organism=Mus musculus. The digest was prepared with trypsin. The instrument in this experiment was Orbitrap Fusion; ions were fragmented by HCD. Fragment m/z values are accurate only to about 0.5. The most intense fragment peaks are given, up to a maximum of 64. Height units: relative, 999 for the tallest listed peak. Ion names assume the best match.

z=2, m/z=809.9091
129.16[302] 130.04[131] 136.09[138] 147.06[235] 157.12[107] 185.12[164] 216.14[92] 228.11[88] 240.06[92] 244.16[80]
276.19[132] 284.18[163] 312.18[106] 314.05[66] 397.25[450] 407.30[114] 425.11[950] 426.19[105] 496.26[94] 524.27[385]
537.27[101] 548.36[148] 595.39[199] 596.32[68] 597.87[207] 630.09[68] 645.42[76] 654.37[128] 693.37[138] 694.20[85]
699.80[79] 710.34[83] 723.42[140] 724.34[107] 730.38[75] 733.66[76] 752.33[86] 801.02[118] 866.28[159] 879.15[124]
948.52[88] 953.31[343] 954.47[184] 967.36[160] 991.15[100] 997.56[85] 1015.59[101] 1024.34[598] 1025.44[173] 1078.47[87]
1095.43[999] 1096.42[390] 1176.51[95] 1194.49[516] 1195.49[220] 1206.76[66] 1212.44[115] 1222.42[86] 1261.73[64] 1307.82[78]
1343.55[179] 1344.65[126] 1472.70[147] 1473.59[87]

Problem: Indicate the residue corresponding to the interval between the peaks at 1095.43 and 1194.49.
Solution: The gap comes to 99.06. The residue that fits is valine (V), residue mass 99.07.

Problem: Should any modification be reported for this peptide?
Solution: Yes. Modification entry: cyclisation to pyroglutamate on the N-terminus.

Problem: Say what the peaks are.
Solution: 129.16: y1-H2O, 147.06: y1, 276.19: y2, 284.18: a3, 312.18: b3, 397.25: a4, 407.30: b4-H2O or y3, 425.11: b4, 426.19: b4 13C, 496.26: a5, 524.27: b5, 548.36: y10²⁺, 595.39: b6, 596.32: b6 13C, 597.87: y11²⁺ or b12-H2O²⁺, 645.42: y12-H2O²⁺, 654.37: y12²⁺, 801.02: prec-H2O²⁺, 866.28: y7, 953.31: y8, 954.47: y8 13C, 1024.34: y9, 1025.44: y9 13C, 1078.47: y10-NH3, 1095.43: y10, 1096.42: y10 13C, 1176.51: y11-H2O, 1194.49: y11, 1212.44: b12, 1343.55: b13, 1344.65: b13 13C, 1472.70: b14, 1473.59: b14 13C

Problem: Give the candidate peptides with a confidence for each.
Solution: (pyro)-QSIIVAASSRSEMEK
Estimated confidence: 0.99

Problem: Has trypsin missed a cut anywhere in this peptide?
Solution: 1, located after R10.

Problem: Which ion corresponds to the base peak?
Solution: It is y10 at m/z 1095.43: the last 10 residues (AASSRSEMEK), charge 1+.

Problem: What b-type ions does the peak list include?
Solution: b3, b4, b5, b6, b12, b13 and b14.